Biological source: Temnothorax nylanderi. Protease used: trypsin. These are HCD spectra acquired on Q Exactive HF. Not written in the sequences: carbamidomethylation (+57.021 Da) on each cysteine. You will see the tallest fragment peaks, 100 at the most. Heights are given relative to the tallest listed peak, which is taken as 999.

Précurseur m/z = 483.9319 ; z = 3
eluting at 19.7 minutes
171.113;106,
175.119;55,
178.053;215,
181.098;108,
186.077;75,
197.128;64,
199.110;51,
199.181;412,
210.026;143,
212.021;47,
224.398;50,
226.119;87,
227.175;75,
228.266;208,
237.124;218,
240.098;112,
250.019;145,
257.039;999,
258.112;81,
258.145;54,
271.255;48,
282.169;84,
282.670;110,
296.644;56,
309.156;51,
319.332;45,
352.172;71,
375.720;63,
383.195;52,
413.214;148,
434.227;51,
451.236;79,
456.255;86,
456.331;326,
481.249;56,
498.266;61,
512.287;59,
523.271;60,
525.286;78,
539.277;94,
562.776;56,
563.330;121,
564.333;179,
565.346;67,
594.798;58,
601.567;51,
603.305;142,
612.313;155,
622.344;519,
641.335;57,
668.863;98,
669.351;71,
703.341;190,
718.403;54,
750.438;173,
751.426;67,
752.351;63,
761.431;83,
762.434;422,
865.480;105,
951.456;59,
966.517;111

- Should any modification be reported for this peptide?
  None to report.

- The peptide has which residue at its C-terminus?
  Valine, i.e. V.

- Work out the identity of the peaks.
  525.286 -> y4; 622.344 -> y5 +P; 750.438 -> y6 +K; 375.720 -> y6(2+); 865.480 -> y7 +D; 966.517 -> y8 +T; 612.313 -> y10(2+) +EQ; 668.863 -> y11(2+) +I; 227.175 -> b2 +II; 539.277 -> y9-NH3(2+); 603.305 -> y10-H2O(2+); 523.271 -> b9-NH3(2+); 199.181 -> a2

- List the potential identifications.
  IIEQTDKPHNRV
Assignment confidence: 99%

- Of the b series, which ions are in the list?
  b2.

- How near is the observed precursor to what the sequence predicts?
  Using the theoretical m/z of 483.9318, one obtains an error of +0.2 ppm.

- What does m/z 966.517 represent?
  m/z 966.517 represents y8, namely the last 8 residues (TDKPHNRV), charge 1+.